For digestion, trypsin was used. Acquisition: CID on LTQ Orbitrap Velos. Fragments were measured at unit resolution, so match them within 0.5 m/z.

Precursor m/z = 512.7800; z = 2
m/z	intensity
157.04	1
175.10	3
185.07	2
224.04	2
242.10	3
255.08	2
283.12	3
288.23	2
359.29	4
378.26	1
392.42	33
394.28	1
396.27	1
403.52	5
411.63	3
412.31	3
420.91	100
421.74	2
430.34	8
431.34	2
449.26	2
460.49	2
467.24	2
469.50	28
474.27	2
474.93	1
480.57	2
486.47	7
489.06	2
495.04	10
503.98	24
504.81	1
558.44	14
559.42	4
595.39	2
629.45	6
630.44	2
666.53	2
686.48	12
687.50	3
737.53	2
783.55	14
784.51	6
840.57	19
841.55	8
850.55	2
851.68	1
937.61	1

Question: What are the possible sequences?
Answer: SPGPGAQAAIR (0.99)

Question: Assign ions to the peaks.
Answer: 420.91 = y_9^2+; 392.42 = y_8^2+; 469.50 = y_10^2+; 503.98 = precursor-18^2+; 840.57 = y_9; 558.44 = y_5; 783.55 = y_8; 686.48 = y_7; 430.34 = y_4; 841.55 = y_9 isotope; 629.45 = y_6; 784.51 = y_8 isotope; 559.42 = y_5 isotope; 359.29 = y_3; 687.50 = y_7 isotope; 412.31 = y_4-18; 175.10 = y_1; 242.10 = b_3; 185.07 = b_2; 288.23 = y_2; 224.04 = b_3-18; 431.34 = y_4 isotope; 630.44 = y_6 isotope; 467.24 = b_6; 396.27 = b_5

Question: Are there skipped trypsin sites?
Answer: Missed cleavages: none.

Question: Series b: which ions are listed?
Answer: b2, b3, b5 and b6.

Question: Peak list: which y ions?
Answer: y1, y2, y3, y4, y5, y6, y7, y8, y9 and y10.

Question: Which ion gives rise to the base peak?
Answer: The annotation at m/z 420.91 is y_9^2+, which stands for the last 9 residues (GPGAQAAIR), charge 2+.